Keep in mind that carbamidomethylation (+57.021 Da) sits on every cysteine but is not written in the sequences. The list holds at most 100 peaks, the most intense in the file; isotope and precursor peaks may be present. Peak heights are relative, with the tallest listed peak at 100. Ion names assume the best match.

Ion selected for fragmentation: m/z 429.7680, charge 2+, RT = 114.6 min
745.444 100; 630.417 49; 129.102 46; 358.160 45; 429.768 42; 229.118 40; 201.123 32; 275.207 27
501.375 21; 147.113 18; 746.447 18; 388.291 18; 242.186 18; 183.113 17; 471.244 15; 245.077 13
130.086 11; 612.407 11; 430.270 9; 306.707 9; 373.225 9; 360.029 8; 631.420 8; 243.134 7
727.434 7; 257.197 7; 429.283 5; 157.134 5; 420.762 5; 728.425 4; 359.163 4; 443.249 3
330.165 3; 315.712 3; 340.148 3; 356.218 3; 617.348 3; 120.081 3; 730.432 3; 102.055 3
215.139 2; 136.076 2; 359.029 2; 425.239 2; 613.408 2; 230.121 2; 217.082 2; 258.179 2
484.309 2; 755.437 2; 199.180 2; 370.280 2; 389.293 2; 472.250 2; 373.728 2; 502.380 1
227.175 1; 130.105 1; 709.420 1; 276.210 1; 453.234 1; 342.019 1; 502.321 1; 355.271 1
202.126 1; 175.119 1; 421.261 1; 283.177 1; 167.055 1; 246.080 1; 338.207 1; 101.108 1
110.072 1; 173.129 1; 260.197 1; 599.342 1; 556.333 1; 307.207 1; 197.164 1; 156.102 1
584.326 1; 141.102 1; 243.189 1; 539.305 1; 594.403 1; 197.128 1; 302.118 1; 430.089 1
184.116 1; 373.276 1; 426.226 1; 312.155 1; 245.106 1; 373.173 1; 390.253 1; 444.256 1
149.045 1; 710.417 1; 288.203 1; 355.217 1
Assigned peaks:
101.11	imm. K
102.06	imm. E
129.10	y1-H2O
130.09	y1-NH3
130.11	y1-H2O 13C
147.11	y1
201.12	a2
202.13	a2 13C
215.14	internal-EL-CO
217.08	internal-DE-CO
229.12	b2
230.12	b2 13C
242.19	y2-H2O
243.13	internal-EL
243.19	y2-H2O 13C
245.08	internal-DE
246.08	internal-DE 13C
260.20	y2
306.71	y5-H2O^2
307.21	y5-H2O^2 13C
315.71	y5^2
330.17	a3
340.15	b3-H2O
355.27	internal-LKL
358.16	b3
359.16	b3 13C
370.28	y3-H2O
373.23	y6^2
373.73	y6^2 13C
388.29	y3
389.29	y3 13C
420.76	p-H2O^2
421.26	p-H2O^2 13C
429.77	p^2
430.27	p^2 13C
443.25	a4
444.26	a4 13C
453.23	b4-H2O
471.24	b4
472.25	b4 13C
484.31	internal-ELKL
501.38	y4
502.38	y4 13C
599.34	b5
612.41	y5-H2O
613.41	y5-H2O 13C
630.42	y5
631.42	y5 13C
727.43	y6-H2O
745.44	y6
746.45	y6 13C
Possible sequences:
1) LDELKLK 99%
PTMs: none
Theoretical neutral mass: 857.5222 Da
Explained intensity: 83%
Cleavages seen: 6 of 6
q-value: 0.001
Protein match: Protein Spindly (Spdl1, Q923A2)
Location: 433-439
Observed mass: 857.521 Da

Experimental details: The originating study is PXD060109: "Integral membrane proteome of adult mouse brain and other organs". The sample analysed here came from Mus musculus. Sample details: genotype: wild type; material: intestine; extract: integral membrane fraction (carbonate-extracted); time: adult. Enzymatic digestion was performed using trypsin.